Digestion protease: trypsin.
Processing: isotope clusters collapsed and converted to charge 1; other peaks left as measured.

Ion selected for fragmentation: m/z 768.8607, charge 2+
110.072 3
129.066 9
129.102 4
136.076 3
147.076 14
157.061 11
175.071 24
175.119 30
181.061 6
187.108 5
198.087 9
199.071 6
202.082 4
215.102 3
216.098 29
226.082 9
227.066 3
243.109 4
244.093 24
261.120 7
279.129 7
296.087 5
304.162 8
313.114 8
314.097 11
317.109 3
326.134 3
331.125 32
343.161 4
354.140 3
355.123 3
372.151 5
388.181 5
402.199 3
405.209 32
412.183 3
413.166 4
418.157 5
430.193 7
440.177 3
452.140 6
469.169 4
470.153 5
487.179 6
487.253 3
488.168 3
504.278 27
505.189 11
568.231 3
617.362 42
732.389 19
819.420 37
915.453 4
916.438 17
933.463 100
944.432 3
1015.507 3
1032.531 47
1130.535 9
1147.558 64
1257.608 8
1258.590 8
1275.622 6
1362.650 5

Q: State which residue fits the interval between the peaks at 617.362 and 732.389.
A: The gap comes to 115.027. The residue that fits is aspartate (D), residue mass 115.027.

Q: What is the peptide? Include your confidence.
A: SSSQDVNSDIVTER
Posterior probability: 99%

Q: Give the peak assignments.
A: 933.46 is y8 | 1147.56 is y10 | 1032.53 is y9 | 617.36 is y5 | 819.42 is y7 | 331.13 is internal SQD | 405.21 is y3 | 175.12 is y1 | 216.10 is internal SQ | 504.28 is y4 | 244.09 is b3-H2O | 175.07 is b2 | 732.39 is y6 | 916.44 is y8-NH3 | 147.08 is a2 | 505.19 is b5 | 157.06 is b2-H2O | 198.09 is internal SQ-H2O | 1130.54 is y10-NH3 | 1258.59 is y11-NH3 | 1257.61 is y11-H2O | 313.11 is internal SQD-H2O | 304.16 is y2 | 430.19 is internal SQDV | 1275.62 is y11 | 487.18 is b5-H2O | 388.18 is y3-NH3 | 418.16 is internal SSQD | 187.11 is internal DV-CO | 1362.65 is y12 | 372.15 is b4-H2O | 343.16 is internal QDV | 202.08 is internal NS | 915.45 is y8-H2O | 317.11 is internal NSD | 215.10 is internal DV | 1015.51 is y9-NH3 | 488.17 is b5-NH3 | 487.25 is y4-NH3